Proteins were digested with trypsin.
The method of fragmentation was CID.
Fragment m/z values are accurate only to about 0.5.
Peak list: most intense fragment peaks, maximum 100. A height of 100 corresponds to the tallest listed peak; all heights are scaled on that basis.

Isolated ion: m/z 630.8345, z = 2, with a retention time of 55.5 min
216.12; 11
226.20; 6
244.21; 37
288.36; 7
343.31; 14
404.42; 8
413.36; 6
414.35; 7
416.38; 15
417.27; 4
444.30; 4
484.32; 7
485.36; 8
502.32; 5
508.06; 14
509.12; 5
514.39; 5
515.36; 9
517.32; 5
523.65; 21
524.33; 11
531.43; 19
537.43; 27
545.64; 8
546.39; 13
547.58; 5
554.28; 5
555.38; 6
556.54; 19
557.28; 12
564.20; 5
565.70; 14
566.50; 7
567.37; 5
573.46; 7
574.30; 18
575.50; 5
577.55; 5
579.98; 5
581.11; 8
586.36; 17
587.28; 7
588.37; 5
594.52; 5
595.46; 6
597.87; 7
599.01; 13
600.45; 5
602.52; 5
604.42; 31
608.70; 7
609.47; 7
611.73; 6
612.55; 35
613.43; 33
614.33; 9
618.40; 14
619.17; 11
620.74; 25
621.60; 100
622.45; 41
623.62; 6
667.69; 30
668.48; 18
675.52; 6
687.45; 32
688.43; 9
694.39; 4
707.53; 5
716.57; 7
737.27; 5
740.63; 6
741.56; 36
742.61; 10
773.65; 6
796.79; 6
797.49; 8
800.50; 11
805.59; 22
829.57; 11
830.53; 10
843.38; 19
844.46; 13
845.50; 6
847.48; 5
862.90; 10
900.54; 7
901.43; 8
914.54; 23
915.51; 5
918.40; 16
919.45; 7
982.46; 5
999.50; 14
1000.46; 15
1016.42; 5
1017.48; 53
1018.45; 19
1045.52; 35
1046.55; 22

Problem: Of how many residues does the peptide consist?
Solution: Residue count: 12.

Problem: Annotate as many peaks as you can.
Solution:
ion	m/z
y2	244.21
y3	343.31
y4	414.35
y5	485.36
y6	586.36
y7	687.45
y8	800.50
y9	914.54
y10	1045.52
b2	216.12
b5	574.30
b8	847.48
b9	918.40
b10	1017.48
y2-18	226.20
b4-17	444.30
b5-17	557.28
b9-17	901.43
b10-18	999.50
b10-17	1000.46
parent-18^2	621.60
b5+i	575.50
y7+i	688.43
y9+i	915.51
b9+i	919.45
b10+i	1018.45
y10+i	1046.55

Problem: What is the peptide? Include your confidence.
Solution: SQMNLTTAAVPK
Probability correct: 99%

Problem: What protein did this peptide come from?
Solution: DUF7886 domain-containing protein (A0A8W8IN39), residues 96 to 107 (shared; other genes: 1).

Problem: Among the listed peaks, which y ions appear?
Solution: y2, y3, y4, y5, y6, y7, y8, y9 and y10.

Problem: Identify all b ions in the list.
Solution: b2, b5, b8, b9 and b10.